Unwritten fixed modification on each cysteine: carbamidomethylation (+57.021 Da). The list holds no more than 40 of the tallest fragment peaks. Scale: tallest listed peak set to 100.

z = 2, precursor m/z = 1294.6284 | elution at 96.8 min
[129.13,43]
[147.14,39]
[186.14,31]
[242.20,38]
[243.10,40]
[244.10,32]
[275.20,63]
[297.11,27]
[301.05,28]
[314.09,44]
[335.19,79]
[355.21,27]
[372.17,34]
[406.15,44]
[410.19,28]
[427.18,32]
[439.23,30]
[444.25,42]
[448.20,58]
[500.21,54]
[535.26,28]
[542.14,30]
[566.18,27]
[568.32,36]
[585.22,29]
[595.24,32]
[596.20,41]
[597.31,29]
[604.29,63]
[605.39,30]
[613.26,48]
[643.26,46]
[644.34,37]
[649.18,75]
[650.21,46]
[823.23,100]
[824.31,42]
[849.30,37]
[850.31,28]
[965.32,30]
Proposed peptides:
1. ADGQQLVNQAMGGILQDSINEMGAK	highly likely, 90%
Modifications: none
Molecular formula: C106H178N32O39S2
Intensity explained: 34%
Bond coverage: 9 of 24
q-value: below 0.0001
Precursor neutral mass: 2587.242 Da
Order not fixed by the main ion series: A1-Q4, V7-D17, S18-I19, G23-A24
Ion assignments: 649.18 y6, 275.20 y3, 500.21 b5, 613.26 b6, 406.15 y4, 129.13 y1-H2O, 147.14 y1, 849.30 y8, 372.17 b4, 595.24 b6-H2O, 585.22 a6, 535.26 y5, 355.21 b4-NH3

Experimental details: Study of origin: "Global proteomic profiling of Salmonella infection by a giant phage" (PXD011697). Source species: Salmonella phage SPN3US. Sample conditions: material: cells; medium: M9CA medium with glucose. Protease used: trypsin. The instrument used was Orbitrap Fusion Lumos. Fragments were measured at unit resolution, so match them within 0.5 m/z.